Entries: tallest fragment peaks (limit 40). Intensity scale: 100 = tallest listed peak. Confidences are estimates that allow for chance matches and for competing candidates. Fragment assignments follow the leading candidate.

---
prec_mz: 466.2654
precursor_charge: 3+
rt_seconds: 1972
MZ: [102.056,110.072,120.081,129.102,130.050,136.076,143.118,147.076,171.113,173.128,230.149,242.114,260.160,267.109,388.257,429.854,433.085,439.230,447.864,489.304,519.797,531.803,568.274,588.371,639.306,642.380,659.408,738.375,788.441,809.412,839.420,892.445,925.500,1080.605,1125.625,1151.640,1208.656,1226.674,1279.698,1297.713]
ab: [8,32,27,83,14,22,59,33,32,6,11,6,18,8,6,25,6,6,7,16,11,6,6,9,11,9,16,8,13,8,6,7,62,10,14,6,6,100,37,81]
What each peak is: 147.076 (y1 +Q), 260.160 (y2 +I), 388.257 (y3 +K), 489.304 (y4 +T), 588.371 (y5 +V), 659.408 (y6 +A), 788.441 (y7 +E), 925.500 (y8 +H), 519.797 (y9^2 +I), 1125.625 (y10 +S), 1226.674 (y11 +T), 1297.713 (y12 +A), 171.113 (b2 +VA), 738.375 (b7), 809.412 (b8 +A), 130.050 (y1-NH3), 642.380 (y6-NH3), 1208.656 (y11-H2O), 1279.698 (y12-H2O), 143.118 (a2), 230.149 (int TK), 267.109 (int HE), 439.230 (int TSIH), 102.056 (imm E), 110.072 (imm H)
Peptide matches:
* VATSIHEAVTKIQ (confidence 99%)
Modified residues: none; Calculated mass: 1395.7722 Da; Share of listed intensity explained: 72%; Bonds covered: 12 of 12; Protein match: Aspartate aminotransferase, cytoplasmic (Got1, P05201); Location: 401-413; Organism: Mus musculus; Observed mass: 1395.774 Da

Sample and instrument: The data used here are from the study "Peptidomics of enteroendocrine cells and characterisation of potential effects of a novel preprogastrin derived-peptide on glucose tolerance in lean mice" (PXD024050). Sample from Mus musculus. Undigested sample; no protease applied. The mass spectrometer was Q Exactive.